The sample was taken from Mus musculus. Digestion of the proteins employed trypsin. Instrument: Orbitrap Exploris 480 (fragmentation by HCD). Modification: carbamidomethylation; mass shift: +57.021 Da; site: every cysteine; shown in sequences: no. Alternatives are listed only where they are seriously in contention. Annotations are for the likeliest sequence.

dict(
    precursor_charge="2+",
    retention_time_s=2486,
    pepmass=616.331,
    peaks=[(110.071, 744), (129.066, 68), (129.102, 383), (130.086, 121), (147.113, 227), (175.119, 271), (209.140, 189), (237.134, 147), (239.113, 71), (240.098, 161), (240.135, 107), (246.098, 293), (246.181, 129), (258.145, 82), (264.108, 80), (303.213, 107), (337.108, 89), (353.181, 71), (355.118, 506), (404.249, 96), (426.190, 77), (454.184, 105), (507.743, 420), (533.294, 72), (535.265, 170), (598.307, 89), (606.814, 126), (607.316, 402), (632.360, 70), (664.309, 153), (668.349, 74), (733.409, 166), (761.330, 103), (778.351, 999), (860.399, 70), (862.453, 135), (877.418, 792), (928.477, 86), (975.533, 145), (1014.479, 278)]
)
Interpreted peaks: 147.113 y1; 404.249 y3; 533.294 y4; 632.360 y5; 733.409 y6; 862.453 y7; 975.533 y8; 129.102 y1-H2O; 130.086 y1-NH3; 258.145 y2-H2O; 239.113 b2-H2O; 240.098 b2-NH3; 353.181 b3-NH3
Candidates, best first: {"QQLETVEKEK": "high"}
Modifications: none; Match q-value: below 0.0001; From protein: Nuclear mitotic apparatus protein 1 (Numa1, E9Q7G0); Taxon: Mus musculus; Measured neutral mass: 1230.647 Da
Likely interfering peptide: GCHVNECLSR (2+, m/z 616.27): 175.119 y1; 355.118 b3; 454.184 b4; 535.265 y4; 664.309 y5; 778.351 y6; 877.418 y7; 1014.479 y8